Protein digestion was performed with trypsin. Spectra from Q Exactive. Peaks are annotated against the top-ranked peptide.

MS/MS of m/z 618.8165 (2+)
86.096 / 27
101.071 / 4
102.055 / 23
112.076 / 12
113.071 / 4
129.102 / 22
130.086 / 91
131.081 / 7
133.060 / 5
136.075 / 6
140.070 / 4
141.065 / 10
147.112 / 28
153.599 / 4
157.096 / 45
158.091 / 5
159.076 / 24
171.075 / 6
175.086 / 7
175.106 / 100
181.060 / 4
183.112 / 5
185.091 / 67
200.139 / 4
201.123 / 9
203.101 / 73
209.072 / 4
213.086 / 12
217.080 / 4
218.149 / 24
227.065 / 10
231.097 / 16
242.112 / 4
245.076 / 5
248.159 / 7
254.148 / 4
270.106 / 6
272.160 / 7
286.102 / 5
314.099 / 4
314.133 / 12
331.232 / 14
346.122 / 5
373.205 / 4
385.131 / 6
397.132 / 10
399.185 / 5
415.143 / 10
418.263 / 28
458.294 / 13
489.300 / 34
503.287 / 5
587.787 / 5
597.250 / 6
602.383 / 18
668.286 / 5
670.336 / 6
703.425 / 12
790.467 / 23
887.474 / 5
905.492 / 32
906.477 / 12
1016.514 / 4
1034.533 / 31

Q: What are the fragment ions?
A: y1 = 147.112 | y2 = 218.149 | y3 = 331.232 | y4 = 418.263 | y5 = 489.300 | y6 = 602.383 | y7 = 703.425 | y8 = 790.467 | y9 = 905.492 | y10 = 1034.533 | b2 = 203.101 | y1-H2O = 129.102 | y1-NH3 = 130.086 | y2-H2O = 200.139 | y2-NH3 = 201.123 | y9-H2O = 887.474 | y10-H2O = 1016.514 | b2-H2O = 185.091 | b3-H2O = 314.133 | a2 = 175.106 | internal-AS-CO = 131.081 | internal-AS-H2O = 141.065 | internal-AS = 159.076 | internal-TE-H2O = 213.086 | internal-ED-CO = 217.080 | internal-ED-H2O = 227.065 | internal-TE = 231.097 | internal-ED = 245.076 | internal-LAS-H2O = 254.148 | internal-LAS = 272.160 | internal-TED = 346.122 | internal-STLA = 373.205 | imm(L/I) = 86.096 | imm(E) = 102.055

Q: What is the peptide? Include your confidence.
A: TTEDSTLASLAK
Confidence in the match: very high
Not ruled out: none in contention